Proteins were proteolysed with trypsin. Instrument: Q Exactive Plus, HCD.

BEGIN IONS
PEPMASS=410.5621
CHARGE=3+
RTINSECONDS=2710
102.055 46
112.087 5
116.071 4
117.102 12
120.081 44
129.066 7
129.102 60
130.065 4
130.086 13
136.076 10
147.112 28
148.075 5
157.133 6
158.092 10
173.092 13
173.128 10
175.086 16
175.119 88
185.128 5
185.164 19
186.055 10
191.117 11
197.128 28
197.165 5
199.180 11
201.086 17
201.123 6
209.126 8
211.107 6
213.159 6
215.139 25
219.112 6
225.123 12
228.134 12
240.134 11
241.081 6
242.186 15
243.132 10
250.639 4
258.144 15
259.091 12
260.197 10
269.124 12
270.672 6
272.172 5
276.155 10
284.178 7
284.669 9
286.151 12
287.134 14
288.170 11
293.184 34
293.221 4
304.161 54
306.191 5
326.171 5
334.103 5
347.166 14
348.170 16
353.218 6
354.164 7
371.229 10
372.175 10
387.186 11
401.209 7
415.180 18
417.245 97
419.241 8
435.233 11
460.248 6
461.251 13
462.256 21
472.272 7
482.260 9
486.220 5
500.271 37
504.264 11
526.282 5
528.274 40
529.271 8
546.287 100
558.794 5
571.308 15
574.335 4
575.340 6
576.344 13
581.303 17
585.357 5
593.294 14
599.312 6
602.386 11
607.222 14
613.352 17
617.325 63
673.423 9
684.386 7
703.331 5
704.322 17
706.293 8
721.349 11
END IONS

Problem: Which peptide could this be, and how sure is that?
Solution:
- LKEEIAEIER | confident

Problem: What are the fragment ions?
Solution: [(102.055, "immonium E"), (112.087, "immonium R-NH3"), (158.092, "y1-NH3"), (175.119, "y1"), (209.126, "y3²⁺"), (242.186, "b2"), (250.639, "b4²⁺"), (286.151, "y2-H2O"), (287.134, "y2-NH3"), (304.161, "y2"), (353.218, "b3-H2O"), (354.164, "internal-EEI-H2O"), (371.229, "b3"), (372.175, "internal-EEI"), (387.186, "internal-KEE"), (417.245, "y3"), (472.272, "a4"), (482.260, "b4-H2O"), (500.271, "b4"), (528.274, "y4-H2O"), (546.287, "y4"), (558.794, "y9²⁺"), (585.357, "a5"), (599.312, "y5-H2O"), (613.352, "b5"), (617.325, "y5"), (684.386, "b6")]

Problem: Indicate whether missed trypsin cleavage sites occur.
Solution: It contains 1, located after K2.

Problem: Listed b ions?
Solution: b2, b3, b4, b5 and b6.

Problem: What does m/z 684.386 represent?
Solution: That peak, m/z 684.386, is b6: the first 6 residues (LKEEIA), charge 1+.

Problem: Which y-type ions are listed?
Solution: y1, y2, y3, y4, y5 and y9.